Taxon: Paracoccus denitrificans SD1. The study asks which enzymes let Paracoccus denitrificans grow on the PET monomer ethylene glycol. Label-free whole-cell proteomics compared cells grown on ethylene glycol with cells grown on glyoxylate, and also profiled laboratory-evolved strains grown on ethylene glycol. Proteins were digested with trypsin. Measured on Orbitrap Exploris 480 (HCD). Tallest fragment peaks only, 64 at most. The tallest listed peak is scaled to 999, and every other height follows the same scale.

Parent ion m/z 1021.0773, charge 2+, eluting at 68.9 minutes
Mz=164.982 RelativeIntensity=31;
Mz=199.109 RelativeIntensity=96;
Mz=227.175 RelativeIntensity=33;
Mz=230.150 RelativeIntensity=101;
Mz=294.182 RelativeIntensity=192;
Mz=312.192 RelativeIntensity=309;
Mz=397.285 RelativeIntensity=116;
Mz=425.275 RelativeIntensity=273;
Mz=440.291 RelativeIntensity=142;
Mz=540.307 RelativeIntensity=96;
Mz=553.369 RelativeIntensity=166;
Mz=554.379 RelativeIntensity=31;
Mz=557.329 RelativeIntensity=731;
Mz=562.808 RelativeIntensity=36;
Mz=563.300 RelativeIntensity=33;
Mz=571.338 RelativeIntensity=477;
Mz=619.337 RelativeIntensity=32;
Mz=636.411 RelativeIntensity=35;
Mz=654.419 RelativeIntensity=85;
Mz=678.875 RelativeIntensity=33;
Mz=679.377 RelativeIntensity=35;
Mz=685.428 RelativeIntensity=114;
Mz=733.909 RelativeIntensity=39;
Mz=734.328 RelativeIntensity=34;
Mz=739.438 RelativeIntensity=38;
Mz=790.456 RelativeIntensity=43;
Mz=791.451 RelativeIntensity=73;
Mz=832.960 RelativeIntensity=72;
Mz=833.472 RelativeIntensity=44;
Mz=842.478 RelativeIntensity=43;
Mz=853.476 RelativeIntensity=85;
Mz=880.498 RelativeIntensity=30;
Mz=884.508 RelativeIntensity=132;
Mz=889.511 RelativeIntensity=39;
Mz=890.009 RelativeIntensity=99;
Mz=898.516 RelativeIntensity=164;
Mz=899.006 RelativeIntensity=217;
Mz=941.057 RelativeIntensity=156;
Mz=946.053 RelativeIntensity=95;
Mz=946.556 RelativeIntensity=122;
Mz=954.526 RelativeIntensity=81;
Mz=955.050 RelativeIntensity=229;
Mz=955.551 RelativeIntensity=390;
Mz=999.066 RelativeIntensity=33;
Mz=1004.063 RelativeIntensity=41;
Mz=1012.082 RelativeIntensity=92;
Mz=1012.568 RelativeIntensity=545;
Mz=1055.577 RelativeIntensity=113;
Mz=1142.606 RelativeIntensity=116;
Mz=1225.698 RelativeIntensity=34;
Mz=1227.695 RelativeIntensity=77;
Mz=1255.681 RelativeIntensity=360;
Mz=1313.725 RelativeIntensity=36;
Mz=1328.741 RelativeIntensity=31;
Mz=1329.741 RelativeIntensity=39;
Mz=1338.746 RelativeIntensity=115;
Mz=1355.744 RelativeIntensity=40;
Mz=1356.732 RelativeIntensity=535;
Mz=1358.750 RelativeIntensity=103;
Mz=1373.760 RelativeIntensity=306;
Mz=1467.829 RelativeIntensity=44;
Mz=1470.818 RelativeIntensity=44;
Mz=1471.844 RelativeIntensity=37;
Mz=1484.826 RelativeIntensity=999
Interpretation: RLGLMPANTTSLTKPTLIN
Confidence: 0.99
PTMs: none | Precursor mass error: -0.0 ppm | Intensity explained: 84% | Bonds covered: 14 of 18 | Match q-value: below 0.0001 | Protein: Phosphoribosylaminoimidazole-succinocarboxamide synthase (purC, A1B601) | Position in protein: 236-254 | Taxon: Paracoccus denitrificans | Observed mass: 2040.140 Da
Fragment matches: [(557.33, "y5"), (685.43, "y6"), (1373.76, "y13"), (1470.82, "y14"), (440.29, "b4"), (571.34, "b5"), (739.44, "b7"), (853.48, "b8"), (954.53, "b9"), (1055.58, "b10"), (1142.61, "b11"), (1255.68, "b12"), (1356.73, "b13"), (678.88, "b13^2+"), (1484.83, "b14"), (791.45, "b15^2+"), (898.52, "b17^2+"), (955.05, "b18^2+"), (540.31, "y5-NH3"), (1355.74, "y13-H2O"), (562.81, "b11-H2O^2+"), (563.30, "b11-NH3^2+"), (619.34, "b12-H2O^2+"), (1338.75, "b13-H2O"), (733.91, "b14-H2O^2+"), (832.96, "b16-H2O^2+"), (889.51, "b17-H2O^2+"), (890.01, "b17-NH3^2+"), (946.05, "b18-H2O^2+"), (1227.70, "a12"), (1328.74, "a13"), (1012.08, "precursor-H2O^2+"), (1012.57, "precursor-NH3^2+"), (199.11, "PT internal"), (227.18, "LI internal"), (230.15, "TK internal"), (294.18, "PTL-H2O internal"), (312.19, "PTL internal"), (425.28, "PTLI internal"), (679.38, "b13^2+ 13C"), (946.56, "b18-H2O^2+ 13C"), (955.55, "b18^2+ 13C"), (1329.74, "a13 13C")]